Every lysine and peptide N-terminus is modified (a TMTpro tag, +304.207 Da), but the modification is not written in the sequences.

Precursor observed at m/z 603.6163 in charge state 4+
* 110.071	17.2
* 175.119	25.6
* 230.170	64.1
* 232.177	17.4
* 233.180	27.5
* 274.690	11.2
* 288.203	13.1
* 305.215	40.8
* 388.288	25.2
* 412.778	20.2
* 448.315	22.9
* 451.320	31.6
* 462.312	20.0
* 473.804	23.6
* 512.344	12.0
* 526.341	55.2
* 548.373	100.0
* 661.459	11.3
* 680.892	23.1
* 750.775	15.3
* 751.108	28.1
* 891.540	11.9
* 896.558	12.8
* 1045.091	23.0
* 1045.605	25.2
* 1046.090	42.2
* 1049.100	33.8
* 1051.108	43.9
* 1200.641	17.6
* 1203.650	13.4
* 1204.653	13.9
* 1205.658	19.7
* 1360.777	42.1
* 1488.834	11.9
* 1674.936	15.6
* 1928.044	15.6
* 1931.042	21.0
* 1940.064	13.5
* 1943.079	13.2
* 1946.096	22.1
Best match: KSVQPTSEERIPK - almost certain
Formula: C88[13C]21H186N22[15N]6O31 | Precursor mass error: -0.2 ppm | Backbone bonds with an ion: 8 of 12 | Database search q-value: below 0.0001 | Protein: Septin-9 (SEPTIN9, Q9UHD8) | Residues: 326-338 | Species: Homo sapiens
Assignments:
* 451.320 = y1 +K
* 548.373 = y2 +P
* 274.690 = y2^2+
* 661.459 = y3 +I
* 473.804 = y5^2+ +ER
* 1360.777 = y9
* 680.892 = y9^2+
* 1488.834 = y10 +Q
* 1674.936 = y12 +SV
* 412.778 = b2^2+ +KS
* 462.312 = b3^2+ +V
* 526.341 = b4^2+ +Q
* 305.215 = whole tag

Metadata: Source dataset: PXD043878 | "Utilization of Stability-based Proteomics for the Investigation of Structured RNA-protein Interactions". Species: Homo sapiens. Experimental condition: strain: LNCaP; material: nuclear lysate. Proteolysis: trypsin. Fragmentation: HCD; instrument: Orbitrap Exploris 480.